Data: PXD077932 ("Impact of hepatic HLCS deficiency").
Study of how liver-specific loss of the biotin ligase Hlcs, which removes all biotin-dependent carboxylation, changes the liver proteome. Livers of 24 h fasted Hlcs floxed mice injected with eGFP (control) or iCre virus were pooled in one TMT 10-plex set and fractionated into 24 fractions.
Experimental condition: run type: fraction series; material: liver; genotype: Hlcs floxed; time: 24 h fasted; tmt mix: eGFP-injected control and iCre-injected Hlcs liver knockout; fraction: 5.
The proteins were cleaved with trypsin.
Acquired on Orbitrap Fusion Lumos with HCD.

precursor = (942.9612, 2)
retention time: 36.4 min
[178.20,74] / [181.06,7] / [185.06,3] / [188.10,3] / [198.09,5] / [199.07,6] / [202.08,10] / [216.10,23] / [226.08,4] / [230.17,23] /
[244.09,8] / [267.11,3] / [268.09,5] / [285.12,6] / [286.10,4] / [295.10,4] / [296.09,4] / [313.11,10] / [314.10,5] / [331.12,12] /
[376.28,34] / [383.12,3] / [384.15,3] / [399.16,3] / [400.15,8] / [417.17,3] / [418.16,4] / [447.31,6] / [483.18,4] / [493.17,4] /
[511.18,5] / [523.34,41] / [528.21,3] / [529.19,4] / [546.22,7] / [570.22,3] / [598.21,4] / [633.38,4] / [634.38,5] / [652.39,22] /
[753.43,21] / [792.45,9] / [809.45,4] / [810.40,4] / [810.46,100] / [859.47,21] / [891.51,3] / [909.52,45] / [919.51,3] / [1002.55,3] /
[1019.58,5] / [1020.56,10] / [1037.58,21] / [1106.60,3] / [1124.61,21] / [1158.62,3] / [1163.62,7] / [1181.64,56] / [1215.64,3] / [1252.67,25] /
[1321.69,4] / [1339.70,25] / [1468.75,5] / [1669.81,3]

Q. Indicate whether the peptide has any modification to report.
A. Yes, the peptide bears a TMT 6/10/11-plex tag on K16.

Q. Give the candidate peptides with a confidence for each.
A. SQSNESAGSQVGTEFK(tmt) (firm)

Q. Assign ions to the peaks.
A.
  810.46 y5
  1181.64 y9
  909.52 y6
  523.34 y2
  376.28 y1
  1252.67 y10
  1339.70 y11
  216.10 b2
  230.17 tag ion
  652.39 y3
  1037.58 y7
  753.43 y4
  1124.61 y8
  331.12 internal SNE
  1020.56 y7-NH3
  202.08 internal SN
  313.11 internal SNE-H2O
  792.45 y5-H2O
  244.09 internal NE
  400.15 b4-NH3
  1163.62 y9-H2O
  546.22 b5
  285.12 b3-H2O
  199.07 b2-NH3
  1019.58 y7-H2O
  1468.75 y12
  198.09 b2-H2O
  634.38 y3-H2O
  1321.69 y11-H2O
  226.08 internal NE-H2O
  286.10 b3-NH3
  418.16 internal SNES
  529.19 b5-NH3
  417.17 b4
  891.51 y6-H2O
  528.21 b5-H2O
  1669.81 y14
  188.10 a2
  399.16 b4-H2O
  1106.60 y8-H2O

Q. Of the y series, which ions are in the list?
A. y1, y2, y3, y4, y5, y6, y7, y8, y9, y10, y11, y12 and y14.

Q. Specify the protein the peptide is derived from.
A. E3 SUMO-protein ligase RanBP2 (Ranbp2, Q9ERU9), residues 1662 to 1677.